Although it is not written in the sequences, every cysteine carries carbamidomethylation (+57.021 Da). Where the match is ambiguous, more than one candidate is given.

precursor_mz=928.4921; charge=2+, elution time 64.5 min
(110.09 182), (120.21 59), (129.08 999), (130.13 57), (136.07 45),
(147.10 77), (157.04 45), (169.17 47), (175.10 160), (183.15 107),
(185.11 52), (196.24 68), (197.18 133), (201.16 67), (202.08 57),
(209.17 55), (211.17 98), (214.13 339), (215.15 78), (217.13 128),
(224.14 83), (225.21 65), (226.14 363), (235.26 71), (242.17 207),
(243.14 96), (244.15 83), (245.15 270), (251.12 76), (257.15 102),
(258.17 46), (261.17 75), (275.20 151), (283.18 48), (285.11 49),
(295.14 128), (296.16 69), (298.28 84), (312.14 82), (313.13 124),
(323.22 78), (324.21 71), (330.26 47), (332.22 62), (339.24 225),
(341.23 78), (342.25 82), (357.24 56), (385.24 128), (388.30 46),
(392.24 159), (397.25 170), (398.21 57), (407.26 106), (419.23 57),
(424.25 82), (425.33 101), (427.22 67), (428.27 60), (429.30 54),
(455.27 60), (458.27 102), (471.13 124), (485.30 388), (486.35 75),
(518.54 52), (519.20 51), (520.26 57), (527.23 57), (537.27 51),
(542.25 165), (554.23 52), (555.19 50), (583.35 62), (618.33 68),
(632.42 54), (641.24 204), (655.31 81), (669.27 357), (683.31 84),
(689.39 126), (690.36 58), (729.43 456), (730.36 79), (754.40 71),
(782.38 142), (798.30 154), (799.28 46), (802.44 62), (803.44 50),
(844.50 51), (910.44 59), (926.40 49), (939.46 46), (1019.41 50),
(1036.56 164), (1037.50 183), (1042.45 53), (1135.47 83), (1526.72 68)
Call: SNKPFFYQDPFPLKK, confident
Mods: none
Elemental formula: C91H130N20O22
Calculated monoisotopic mass: 1854.9669 Da
Error: +1.5 ppm
Explained intensity: 28%
Bonds covered: 10 of 14
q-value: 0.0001
Observed mass: 1854.970 Da
Order not shown by the fragments: S1-K3, Y7-Q8
Assigned peaks: 120.21 = immonium F | 129.08 = y1-H2O | 136.07 = immonium Y | 147.10 = y1 | 185.11 = b2-NH3 | 257.15 = y2-H2O | 275.20 = y2 | 312.14 = b3-H2O | 313.13 = b3-NH3 | 330.26 = b3 | 388.30 = y3 | 427.22 = b4 | 485.30 = y4 | 486.35 = y4 isotope | 632.42 = y5 | 729.43 = y6 | 730.36 = y6 isotope | 844.50 = y7 | 1135.47 = y9 | 1526.72 = y12

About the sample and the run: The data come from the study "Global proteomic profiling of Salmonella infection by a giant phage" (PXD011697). Sample: Salmonella phage SPN3US. Conditions of this sample: material: cells; medium: M9CA medium with glucose. The protein sample was treated with trypsin for digestion. Data were collected on Orbitrap Fusion Lumos. Expect fragment mass errors of up to 0.5 m/z.